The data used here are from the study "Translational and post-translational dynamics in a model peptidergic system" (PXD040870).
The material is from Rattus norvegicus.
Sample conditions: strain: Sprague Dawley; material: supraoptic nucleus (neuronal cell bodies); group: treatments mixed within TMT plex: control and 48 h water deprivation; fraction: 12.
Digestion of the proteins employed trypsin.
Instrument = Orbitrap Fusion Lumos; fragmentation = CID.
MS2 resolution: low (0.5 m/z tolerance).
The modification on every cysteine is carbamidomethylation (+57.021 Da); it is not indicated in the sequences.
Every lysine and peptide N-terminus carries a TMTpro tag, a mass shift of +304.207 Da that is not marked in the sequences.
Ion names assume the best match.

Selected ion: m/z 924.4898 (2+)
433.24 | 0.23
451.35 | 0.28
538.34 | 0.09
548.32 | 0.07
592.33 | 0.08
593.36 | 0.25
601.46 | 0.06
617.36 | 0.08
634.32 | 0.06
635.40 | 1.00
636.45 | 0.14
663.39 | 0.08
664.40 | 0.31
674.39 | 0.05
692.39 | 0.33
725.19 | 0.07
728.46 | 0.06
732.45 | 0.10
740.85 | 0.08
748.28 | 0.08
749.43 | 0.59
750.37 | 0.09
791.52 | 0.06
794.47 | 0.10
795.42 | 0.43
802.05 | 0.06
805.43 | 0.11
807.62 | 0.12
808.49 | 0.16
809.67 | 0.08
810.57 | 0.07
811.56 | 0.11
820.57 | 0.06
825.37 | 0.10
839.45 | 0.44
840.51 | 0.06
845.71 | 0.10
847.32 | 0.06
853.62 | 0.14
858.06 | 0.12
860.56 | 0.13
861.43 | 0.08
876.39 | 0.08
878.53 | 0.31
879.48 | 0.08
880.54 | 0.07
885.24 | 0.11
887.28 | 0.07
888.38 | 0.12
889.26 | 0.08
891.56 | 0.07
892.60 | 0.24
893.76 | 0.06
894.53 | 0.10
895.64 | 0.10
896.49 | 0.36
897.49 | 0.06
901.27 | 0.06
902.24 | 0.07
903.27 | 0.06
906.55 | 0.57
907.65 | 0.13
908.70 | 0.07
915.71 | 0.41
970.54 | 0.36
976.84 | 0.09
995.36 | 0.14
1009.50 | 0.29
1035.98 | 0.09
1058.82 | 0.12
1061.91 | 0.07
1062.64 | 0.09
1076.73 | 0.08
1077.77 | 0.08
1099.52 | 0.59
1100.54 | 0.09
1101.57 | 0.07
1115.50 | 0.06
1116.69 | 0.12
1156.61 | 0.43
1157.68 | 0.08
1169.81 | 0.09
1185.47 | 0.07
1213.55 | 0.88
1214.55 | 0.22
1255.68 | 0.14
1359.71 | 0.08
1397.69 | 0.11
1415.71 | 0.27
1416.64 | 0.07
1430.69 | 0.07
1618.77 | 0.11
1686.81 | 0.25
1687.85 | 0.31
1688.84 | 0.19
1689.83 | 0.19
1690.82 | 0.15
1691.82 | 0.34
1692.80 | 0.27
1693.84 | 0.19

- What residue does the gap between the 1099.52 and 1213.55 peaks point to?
  Taking the difference yields 114.03, in agreement with asparagine (N), residue mass 114.04.

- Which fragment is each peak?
  451.35 y1
538.34 y2
635.40 y3
749.43 y4
878.53 y5
1009.50 y6
1156.61 y7
1255.68 y8
1415.71 y9
433.24 b1
593.36 b2
692.39 b3
839.45 b4
970.54 b5
1099.52 b6
1213.55 b7
1397.69 b9
617.36 y3-H2O
732.45 y4-NH3
674.39 b3-H2O
664.40 a3
915.71 prec-H2O++
636.45 y3 13C
750.37 y4 13C
840.51 b4 13C
879.48 y5 13C
1100.54 b6 13C
1157.68 y7 13C
1214.55 b7 13C
1416.64 y9 13C

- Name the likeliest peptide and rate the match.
  QCVFMENPSK [99%]

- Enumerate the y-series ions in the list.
  y1, y2, y3, y4, y5, y6, y7, y8 and y9.